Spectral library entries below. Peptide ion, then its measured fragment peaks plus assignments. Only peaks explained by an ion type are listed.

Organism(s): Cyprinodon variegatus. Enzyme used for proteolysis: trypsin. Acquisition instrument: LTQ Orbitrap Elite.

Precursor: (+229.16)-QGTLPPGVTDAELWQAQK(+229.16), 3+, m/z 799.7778
159.09 <0.206> imm W
217.08 <0.069> int(TD)
230.17 <0.284> tag ion
252.13 <0.069> int(PPG)
315.15 <0.041> int(WQ)
316.12 <0.029> int(DAE)
351.20 <0.044> int(PPGV)
358.23 <0.063> b1
376.28 <0.152> y1
415.25 <0.037> b2
470.23 <0.034> int(PGVTD)
488.31 <0.051> a3
498.29 <0.045> b3-H2O
504.33 <0.148> y2
516.30 <0.259> b3
557.36 <0.034> y3-H2O
567.28 <0.092> int(PPGVTD)
575.37 <0.306> y3
601.39 <0.138> a4
611.37 <0.053> b4-H2O
629.38 <1.000> b4
686.40 <0.059> y4-NH3
703.43 <0.124> y4
880.51 <0.132> b7
889.51 <0.049> y5
979.57 <0.120> b8
Confidence: 99%

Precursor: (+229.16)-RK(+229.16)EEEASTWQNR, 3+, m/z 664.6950
101.07 <0.056> imm Q
112.09 <0.081> imm R-NH3
158.09 <0.061> y1-NH3
159.09 <0.476> imm W
175.12 <0.273> y1
230.17 <0.193> tag ion
272.14 <0.117> y2-NH3
557.32 <0.056> b5-NH3²⁺
601.35 <0.079> b6²⁺
791.38 <0.077> y6
844.58 <0.079> a3
862.42 <0.162> y7
872.57 <0.108> b3
973.62 <0.088> a4
991.46 <0.115> y8
1001.62 <0.086> b4
1102.66 <0.124> a5
1120.50 <0.081> y9
1130.66 <0.136> b5
1184.67 <0.078> b6-NH3
1260.73 <0.138> a7
1288.73 <0.268> b7
1371.76 <0.188> b8-H2O
1389.77 <0.263> b8
1606.80 <0.083> y11
1992.07 <1.000> p
Confidence: 99%

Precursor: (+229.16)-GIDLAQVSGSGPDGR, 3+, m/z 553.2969
101.07 <0.080> imm Q
175.12 <0.105> y1
230.17 <0.140> tag ion
232.14 <0.273> y2
270.11 <0.060> int(GPD)
287.19 <0.040> b1
314.15 <0.041> y7-H2O²⁺
372.28 <0.048> a2
427.19 <0.046> y4-NH3
444.22 <0.041> y4
501.24 <0.050> y5
515.30 <1.000> b3
570.26 <0.043> y6-H2O
588.27 <0.045> y6
600.39 <0.081> a4
628.39 <0.538> b4
645.29 <0.106> y7
671.43 <0.056> a5
699.42 <0.405> b5
714.31 <0.058> y8-H2O
732.33 <0.326> y8
799.49 <0.066> a6
827.48 <0.118> b6
831.39 <0.075> y9
Confidence: 99%